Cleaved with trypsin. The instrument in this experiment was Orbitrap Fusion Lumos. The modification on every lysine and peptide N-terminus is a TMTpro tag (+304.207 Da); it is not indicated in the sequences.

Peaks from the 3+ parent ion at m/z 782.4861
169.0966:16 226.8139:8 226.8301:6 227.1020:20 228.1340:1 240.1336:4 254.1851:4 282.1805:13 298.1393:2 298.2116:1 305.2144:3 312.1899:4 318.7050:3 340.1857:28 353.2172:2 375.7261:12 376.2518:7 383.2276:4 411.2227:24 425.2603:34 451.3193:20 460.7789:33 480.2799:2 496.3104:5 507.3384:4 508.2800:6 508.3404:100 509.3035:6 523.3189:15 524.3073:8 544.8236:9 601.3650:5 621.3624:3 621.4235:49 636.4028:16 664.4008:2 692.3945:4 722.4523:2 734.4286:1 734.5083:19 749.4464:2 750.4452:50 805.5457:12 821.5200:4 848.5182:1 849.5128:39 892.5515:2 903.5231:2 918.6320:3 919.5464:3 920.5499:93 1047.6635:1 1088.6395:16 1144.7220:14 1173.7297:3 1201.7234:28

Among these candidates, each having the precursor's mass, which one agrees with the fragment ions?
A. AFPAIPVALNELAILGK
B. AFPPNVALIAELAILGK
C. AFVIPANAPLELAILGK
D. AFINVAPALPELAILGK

D.

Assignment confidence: 0.99
Peak identities: 169.10 internal AP; 227.10 internal PE; 228.13 internal IN; 240.13 internal APA; 282.18 internal PAL; 298.21 internal LAI; 305.21 tag ion; 340.19 internal LPE; 353.22 internal APAL; 376.25 b1; 411.22 internal ALPE; 451.32 y1; 508.34 y2; 523.32 b2; 524.31 internal PELAI; 621.36 internal PALPEL; 621.42 y3; 636.40 b3; 722.45 a4; 734.51 y4; 750.45 b4; 805.55 y5; 821.52 a5; 849.51 b5; 892.55 a6; 903.52 b6-17; 918.63 y6; 920.55 b6; 1047.66 y7; 1088.64 b8; 1144.72 y8; 1173.73 a9; 1201.72 b9